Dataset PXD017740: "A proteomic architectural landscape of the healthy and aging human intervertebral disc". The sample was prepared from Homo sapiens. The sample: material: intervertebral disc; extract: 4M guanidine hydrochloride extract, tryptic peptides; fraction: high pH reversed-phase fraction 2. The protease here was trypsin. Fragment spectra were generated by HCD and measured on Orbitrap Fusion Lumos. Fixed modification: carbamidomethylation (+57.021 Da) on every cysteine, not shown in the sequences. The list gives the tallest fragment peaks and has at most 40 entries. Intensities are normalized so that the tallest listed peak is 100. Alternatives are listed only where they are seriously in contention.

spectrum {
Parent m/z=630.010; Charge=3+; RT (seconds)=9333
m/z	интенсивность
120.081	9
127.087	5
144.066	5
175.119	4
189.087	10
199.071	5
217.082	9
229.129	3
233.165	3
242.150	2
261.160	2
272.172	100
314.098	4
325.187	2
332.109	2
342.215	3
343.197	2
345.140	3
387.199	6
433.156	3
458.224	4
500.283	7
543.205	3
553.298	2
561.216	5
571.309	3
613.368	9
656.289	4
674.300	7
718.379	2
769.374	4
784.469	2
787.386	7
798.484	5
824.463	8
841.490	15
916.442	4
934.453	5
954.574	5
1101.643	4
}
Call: DTDTGALLFIGK(+43.01)ILDPR
Est. probability: 90%
Modifications: carbamylation on K12; Chemical formula: C84H138N22O27; Monoisotopic mass: 1887.0102 Da; Bond coverage: 14 of 16; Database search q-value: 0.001; Observed mass: 1887.008 Da; Stretches of unproven order: D1-T2, G5-A6
Peak annotations: 120.081 is imm. F, 175.119 is y1, 189.087 is a2, 199.071 is b2-H2O, 217.082 is b2, 229.129 is int. GK(+43.01), 233.165 is int. LF-CO, 242.150 is int. GAL, 261.160 is int. LF, 272.172 is y2, 314.098 is b3-H2O, 332.109 is b3, 342.215 is int. IGK(+43.01), 343.197 is int. TGAL, 345.140 is int. DTGA, 387.199 is y3, 433.156 is b4, 500.283 is y4, 543.205 is b6-H2O, 561.216 is b6, 613.368 is y5, 656.289 is b7-H2O, 674.300 is b7, 769.374 is b8-H2O, 784.469 is y6, 787.386 is b8, 824.463 is y7-NH3, 841.490 is y7, 916.442 is b9-H2O, 934.453 is b9, 954.574 is y8, 1101.643 is y9